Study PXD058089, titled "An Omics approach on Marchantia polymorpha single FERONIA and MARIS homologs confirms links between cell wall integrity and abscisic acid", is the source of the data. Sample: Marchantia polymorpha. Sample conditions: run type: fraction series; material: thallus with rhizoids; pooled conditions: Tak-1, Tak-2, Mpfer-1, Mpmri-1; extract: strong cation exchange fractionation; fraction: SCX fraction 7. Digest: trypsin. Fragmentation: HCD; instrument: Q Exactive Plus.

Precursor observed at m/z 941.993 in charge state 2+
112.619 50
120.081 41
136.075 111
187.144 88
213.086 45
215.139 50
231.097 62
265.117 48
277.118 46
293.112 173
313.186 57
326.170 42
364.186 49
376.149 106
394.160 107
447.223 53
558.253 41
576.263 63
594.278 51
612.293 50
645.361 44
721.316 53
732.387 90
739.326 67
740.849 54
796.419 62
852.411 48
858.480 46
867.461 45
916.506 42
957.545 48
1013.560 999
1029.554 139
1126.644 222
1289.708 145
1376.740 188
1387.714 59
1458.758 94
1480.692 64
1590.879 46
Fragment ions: -
Top candidate: no confident match